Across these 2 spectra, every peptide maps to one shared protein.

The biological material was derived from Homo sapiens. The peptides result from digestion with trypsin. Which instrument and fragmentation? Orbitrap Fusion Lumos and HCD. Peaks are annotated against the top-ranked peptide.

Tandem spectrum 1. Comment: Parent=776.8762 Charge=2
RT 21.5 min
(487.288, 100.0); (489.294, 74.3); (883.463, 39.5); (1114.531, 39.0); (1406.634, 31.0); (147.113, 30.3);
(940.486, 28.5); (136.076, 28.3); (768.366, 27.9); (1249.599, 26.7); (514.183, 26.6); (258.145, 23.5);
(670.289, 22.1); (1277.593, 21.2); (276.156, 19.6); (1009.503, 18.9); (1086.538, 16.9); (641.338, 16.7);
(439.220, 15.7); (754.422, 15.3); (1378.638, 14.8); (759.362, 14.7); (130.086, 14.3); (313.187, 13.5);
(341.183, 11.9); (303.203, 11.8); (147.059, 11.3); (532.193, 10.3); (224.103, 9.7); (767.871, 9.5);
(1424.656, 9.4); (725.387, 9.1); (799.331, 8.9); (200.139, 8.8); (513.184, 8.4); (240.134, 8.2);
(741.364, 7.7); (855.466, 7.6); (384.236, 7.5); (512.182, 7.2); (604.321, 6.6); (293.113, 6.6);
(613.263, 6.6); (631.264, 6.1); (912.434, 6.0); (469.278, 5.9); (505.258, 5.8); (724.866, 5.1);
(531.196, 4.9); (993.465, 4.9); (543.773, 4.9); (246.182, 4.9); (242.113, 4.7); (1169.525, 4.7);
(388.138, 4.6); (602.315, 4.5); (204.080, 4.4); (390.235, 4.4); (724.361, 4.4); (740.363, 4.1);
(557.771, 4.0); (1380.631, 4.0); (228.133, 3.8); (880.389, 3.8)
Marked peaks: 147.11 (y1), 276.16 (y2), 439.22 (y3), 613.26 (y4), 670.29 (y5), 799.33 (y6), 1169.53 (y9), 228.13 (b2), 384.24 (b3), 641.34 (b5), 754.42 (b6), 883.46 (b7), 940.49 (b8), 1114.53 (b9), 557.77 (b9++), 1277.59 (b10), 1406.63 (b11), 130.09 (y1-NH3), 258.15 (y2-H2O), 200.14 (a2), 855.47 (a7), 1086.54 (a9), 1249.60 (a10), 1378.64 (a11), 767.87 (parent-H2O++), 768.37 (parent-NH3++), 293.11 (internal YE), 136.08 (Y immonium)
Proposed sequence: NLRQELEGC[+71.0371]YEK [strong]

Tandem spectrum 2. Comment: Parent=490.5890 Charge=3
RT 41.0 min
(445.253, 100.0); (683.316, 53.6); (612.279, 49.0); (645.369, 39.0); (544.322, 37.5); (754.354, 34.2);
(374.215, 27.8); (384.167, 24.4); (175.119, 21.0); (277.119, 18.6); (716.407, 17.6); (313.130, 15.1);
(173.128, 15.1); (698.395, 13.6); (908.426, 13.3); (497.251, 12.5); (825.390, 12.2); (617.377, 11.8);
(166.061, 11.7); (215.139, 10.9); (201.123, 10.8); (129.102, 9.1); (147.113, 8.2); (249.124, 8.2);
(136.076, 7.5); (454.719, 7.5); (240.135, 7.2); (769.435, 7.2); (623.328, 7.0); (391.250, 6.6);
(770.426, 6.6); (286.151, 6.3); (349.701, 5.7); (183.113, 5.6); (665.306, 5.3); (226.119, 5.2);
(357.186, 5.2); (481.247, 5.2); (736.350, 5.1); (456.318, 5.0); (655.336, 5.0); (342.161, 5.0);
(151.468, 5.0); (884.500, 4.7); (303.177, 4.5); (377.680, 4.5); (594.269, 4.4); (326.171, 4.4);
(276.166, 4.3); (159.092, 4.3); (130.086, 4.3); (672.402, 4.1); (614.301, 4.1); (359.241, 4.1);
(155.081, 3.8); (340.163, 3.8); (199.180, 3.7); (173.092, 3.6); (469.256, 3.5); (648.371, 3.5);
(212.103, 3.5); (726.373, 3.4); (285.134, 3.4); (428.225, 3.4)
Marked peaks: 175.12 (y1), 303.18 (y2), 374.22 (y3), 445.25 (y4), 544.32 (y5), 645.37 (y6), 716.41 (y7), 166.06 (b1), 313.13 (b2), 384.17 (b3), 497.25 (b4), 612.28 (b5), 683.32 (b6), 342.16 (b6++), 754.35 (b7), 377.68 (b7++), 825.39 (b8), 286.15 (y2-NH3), 357.19 (y3-NH3), 428.23 (y4-NH3), 698.40 (y7-H2O), 349.70 (y7-H2O++), 769.44 (y8-H2O), 594.27 (b5-H2O), 665.31 (b6-H2O), 736.35 (b7-H2O), 908.43 (b9-H2O), 454.72 (b9-H2O++), 285.13 (a2), 469.26 (a4), 155.08 (internal AT-H2O), 173.09 (internal AT), 173.13 (internal TV-CO), 183.11 (internal TV-H2O), 201.12 (internal TV)
Proposed sequence: [+27.9949]-HFALDAAATVAAQR [strong]

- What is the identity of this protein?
  Angiomotin (AMOT, Q4VCS5).

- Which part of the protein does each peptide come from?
  NLRQELEGCYEK (447-458), HFALDAAATVAAQR (693-706).

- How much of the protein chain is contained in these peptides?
  Of 1084 residues, they cover 26 (2%).